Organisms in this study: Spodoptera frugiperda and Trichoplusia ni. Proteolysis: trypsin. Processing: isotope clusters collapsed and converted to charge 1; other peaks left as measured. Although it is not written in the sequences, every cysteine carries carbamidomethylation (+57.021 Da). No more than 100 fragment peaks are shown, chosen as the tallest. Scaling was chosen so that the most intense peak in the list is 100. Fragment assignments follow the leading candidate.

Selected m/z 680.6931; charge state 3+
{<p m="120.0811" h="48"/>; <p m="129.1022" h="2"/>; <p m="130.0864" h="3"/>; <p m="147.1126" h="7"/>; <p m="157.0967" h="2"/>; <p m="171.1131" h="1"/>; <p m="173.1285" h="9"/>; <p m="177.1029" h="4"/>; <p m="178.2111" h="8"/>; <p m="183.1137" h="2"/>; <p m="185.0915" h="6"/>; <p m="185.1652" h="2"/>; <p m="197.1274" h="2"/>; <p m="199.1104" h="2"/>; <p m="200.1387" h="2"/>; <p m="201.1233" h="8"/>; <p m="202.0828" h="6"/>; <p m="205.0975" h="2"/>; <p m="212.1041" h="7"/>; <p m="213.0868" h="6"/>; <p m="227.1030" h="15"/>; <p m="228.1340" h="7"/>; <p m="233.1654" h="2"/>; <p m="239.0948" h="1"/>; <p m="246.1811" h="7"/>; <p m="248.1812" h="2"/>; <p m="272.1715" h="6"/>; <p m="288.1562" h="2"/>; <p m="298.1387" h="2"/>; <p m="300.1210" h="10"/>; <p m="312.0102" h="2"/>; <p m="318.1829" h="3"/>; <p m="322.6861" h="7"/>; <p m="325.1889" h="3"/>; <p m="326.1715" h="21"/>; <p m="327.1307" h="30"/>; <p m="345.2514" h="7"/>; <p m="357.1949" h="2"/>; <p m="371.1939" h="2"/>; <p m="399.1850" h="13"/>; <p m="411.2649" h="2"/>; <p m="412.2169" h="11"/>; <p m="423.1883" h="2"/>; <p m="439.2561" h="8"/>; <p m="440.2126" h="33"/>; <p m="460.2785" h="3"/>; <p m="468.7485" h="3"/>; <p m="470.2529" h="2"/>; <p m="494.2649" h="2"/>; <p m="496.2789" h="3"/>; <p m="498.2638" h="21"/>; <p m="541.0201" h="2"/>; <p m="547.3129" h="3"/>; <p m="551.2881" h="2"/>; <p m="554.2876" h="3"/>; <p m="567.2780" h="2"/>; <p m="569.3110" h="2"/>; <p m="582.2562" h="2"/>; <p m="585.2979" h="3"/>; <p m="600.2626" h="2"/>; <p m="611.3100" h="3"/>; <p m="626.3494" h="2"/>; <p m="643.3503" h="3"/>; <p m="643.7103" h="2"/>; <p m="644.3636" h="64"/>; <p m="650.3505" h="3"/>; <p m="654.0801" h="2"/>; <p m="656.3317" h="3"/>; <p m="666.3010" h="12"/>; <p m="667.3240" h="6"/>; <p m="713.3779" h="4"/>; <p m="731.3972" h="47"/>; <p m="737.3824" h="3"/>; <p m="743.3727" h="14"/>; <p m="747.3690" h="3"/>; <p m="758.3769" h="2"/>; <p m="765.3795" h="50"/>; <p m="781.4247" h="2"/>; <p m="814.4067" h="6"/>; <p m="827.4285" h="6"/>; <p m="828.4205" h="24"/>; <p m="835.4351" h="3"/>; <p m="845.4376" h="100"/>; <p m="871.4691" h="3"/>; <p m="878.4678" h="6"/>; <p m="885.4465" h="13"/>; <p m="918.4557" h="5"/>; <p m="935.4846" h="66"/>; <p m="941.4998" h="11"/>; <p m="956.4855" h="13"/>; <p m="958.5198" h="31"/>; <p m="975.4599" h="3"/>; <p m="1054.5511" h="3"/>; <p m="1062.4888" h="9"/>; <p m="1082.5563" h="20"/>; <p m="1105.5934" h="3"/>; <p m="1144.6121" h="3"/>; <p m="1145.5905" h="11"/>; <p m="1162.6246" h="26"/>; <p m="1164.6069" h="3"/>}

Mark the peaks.
147.11 is y1 +K, 246.18 is y2 +V, 345.25 is y3 +V, 173.13 is y3^2, 460.28 is y4 +D, 547.31 is y5 +S, 644.36 is y6 +P, 322.69 is y6^2, 731.40 is y7 +S, 845.44 is y8 +N, 958.52 is y9 +L, 1105.59 is y10 +F, 1162.62 is y11 +G, 213.09 is b2 +DP, 327.13 is b3 +N, 440.21 is b4 +L, 666.30 is b6 +PE, 765.38 is b7 +V, 878.47 is b8 +I, 935.48 is b9 +G, 1082.56 is b10 +F, 129.10 is y1-H2O, 130.09 is y1-NH3, 626.35 is y6-H2O, 713.38 is y7-H2O, 357.19 is y7-H2O^2, 827.43 is y8-H2O, 828.42 is y8-NH3, 941.50 is y9-NH3, 1144.61 is y11-H2O, 1145.59 is y11-NH3, 423.19 is b4-NH3, 747.37 is b7-H2O, 918.46 is b9-NH3, 185.09 is a2, 412.22 is a4, 737.38 is a7, 171.11 is internal-IG, 177.10 is internal-GF-CO, 200.14 is internal-NL-CO, 202.08 is internal-NS, 205.10 is internal-GF, 212.10 is internal-PN, 227.10 is internal-PE, 228.13 is internal-NL, 300.12 is internal-PSD, 318.18 is internal-IGF, 325.19 is internal-PNL, 326.17 is internal-PEV, 399.19 is internal-PSDV, 439.26 is internal-LPEV, 496.28 is internal-PEVIG, 643.35 is internal-PEVIGF, 650.35 is internal-PNLPEV, 120.08 is Imm-F

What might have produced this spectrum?
DPNLPEVIGFLNSPSDVVK (confident)

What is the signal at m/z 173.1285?
Peak m/z 173.1285 -> y3^2: the last 3 residues (VVK), charge 2+.

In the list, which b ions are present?
b2, b3, b4, b6, b7, b8, b9 and b10.

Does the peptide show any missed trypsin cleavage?
None.

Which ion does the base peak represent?
The ion y8 accounts for m/z 845.4376: the last 8 residues (NSPSDVVK), charge 1+.